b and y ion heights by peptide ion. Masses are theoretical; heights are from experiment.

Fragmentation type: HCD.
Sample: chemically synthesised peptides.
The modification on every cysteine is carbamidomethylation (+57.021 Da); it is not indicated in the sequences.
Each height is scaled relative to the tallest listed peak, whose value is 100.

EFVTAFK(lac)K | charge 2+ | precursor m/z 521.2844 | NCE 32
147.113 16 y1
277.118 40 b2
333.695 4 y5++
347.229 36 y2
376.187 4 b3
383.229 2 y6++
456.763 1 y7++
494.297 42 y3
548.271 1 b5
565.334 53 y4
666.382 100 y5
695.340 1 b6
765.451 39 y6
912.519 2 y7

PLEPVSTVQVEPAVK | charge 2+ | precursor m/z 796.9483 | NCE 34
147.113 10 y1
211.144 100 b2
246.181 10 y2
317.218 3 y3
340.187 75 b3
414.271 69 y4
437.239 7 b4
536.308 6 b5
543.314 15 y5
623.340 3 b6
627.359 9 y12++
642.382 13 y6
724.388 3 b7
770.441 22 y7
869.509 15 y8
951.515 3 b9
970.557 12 y9
1050.583 3 b10
1057.589 41 y10
1156.657 9 y11
1179.626 3 b11
1253.710 88 y12
1382.753 14 y13
1495.837 2 y14

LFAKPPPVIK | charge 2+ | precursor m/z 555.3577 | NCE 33
147.113 25 y1
260.197 13 y2
261.160 26 b2
325.715 5 y6++
332.197 6 b3
376.229 3 b7++
389.763 3 y7++
456.318 7 y4
498.816 7 y9++
553.371 19 y5
650.424 100 y6
778.519 8 y7
849.556 18 y8
850.519 12 b8
996.624 4 y9

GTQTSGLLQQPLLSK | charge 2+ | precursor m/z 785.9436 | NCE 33
147.113 39 y1
159.076 2 b2
234.145 27 y2
287.135 1 b3
347.229 25 y3
460.313 3 y4
557.366 100 y5
685.424 6 y6
758.404 4 b8
813.483 49 y7
886.463 4 b9
1111.574 2 b11

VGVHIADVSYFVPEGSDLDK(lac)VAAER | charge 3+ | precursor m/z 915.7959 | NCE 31
175.119 97 y1
256.166 3 b3
304.162 15 y2
375.199 15 y3
393.224 17 b4
396.224 9 b8++
446.236 38 y4
506.309 22 b5
545.304 7 y5
577.346 18 b6
644.340 2 b12++
681.331 18 y12++
692.373 16 b7
692.867 7 b13++
729.857 100 y13++
745.420 38 y6
791.441 49 b8
860.447 37 y7
878.473 23 b9
1041.536 28 b10
1088.558 4 y9
1101.042 7 b20++
1188.605 23 b11
1232.612 3 y11
1287.673 14 b12
1323.656 7 y24++
1361.654 4 y12
1458.707 83 y13
1570.790 8 b15

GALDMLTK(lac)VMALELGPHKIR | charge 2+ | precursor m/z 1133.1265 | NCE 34
175.119 59 y1
242.150 46 b3
288.203 12 y2
357.177 25 b4
488.217 100 b5
601.301 34 b6
602.309 38 b11++
702.349 8 b7

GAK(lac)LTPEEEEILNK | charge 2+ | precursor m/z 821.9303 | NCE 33
129.066 6 b2
147.113 7 y1
261.156 12 y2
329.182 100 b3
374.240 9 y3
385.208 3 b7++
442.266 9 b4
487.324 10 y4
543.314 7 b5
616.366 5 y5
745.409 4 y6
874.452 3 y7
1003.494 2 y8
1100.547 60 y9
1201.595 28 y10
1314.679 12 y11

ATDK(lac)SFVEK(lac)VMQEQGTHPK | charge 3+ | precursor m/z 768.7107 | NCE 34
147.113 8 y1
173.092 19 b2
244.166 53 y2
270.150 4 y5++
288.137 3 b5++
334.180 8 y6++
381.224 14 y3
482.272 5 y4
488.235 4 b4
528.251 7 y9++
539.294 24 y5
575.267 4 b5
667.352 18 y6
677.843 7 y11++
722.336 6 b6
742.364 6 y12++
796.395 35 y7
821.404 6 b7
865.433 6 y14++
883.419 3 b14++
908.949 8 y15++
924.453 40 y8
950.447 13 b8
1055.494 100 y9
1066.520 6 y17++
1150.563 5 b9
1154.562 45 y10
1354.678 19 y11
1483.721 18 y12
1582.789 8 y13

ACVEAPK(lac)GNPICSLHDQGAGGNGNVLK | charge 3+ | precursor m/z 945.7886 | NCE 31
147.113 61 y1
260.197 36 y2
331.143 5 b3
359.265 8 y3
473.308 10 y4
530.330 23 y5
633.813 22 y13++
644.373 6 y6
685.316 62 b12++
701.394 28 y7
728.832 8 b13++
758.416 43 y8
828.392 3 b7
829.453 24 y9
886.474 48 y10
911.417 6 b16++
1004.487 10 y20++
1014.533 74 y11
1129.560 42 y12
1153.518 7 b22++
1209.593 12 b11
1266.619 100 y13
1379.703 20 y14
1466.735 8 y15
1569.740 6 b14

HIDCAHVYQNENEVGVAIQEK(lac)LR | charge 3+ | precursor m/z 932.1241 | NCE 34
175.119 43 y1
251.150 29 b2
288.203 8 y2
488.319 6 y3
617.362 12 y4
745.420 28 y5
858.504 26 y6
929.541 62 y7
1028.610 22 y8
1085.631 100 y9
1184.700 40 y10
1313.742 7 y11
1427.785 9 y12

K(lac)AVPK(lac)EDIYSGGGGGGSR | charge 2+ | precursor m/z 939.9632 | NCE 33
175.119 5 y1
272.160 43 b2
319.172 3 y3
371.229 56 b3
376.194 1 y4
433.215 1 y5
490.237 1 y6
547.258 3 y7
604.280 10 y8
691.312 21 y9
706.326 2 y14++
754.852 51 y15++
804.387 5 y16++
854.375 28 y10
967.459 19 y11
1082.486 20 y12
1211.529 28 y13
1411.645 9 y14
1508.698 100 y15
1607.766 7 y16
1678.803 1 y17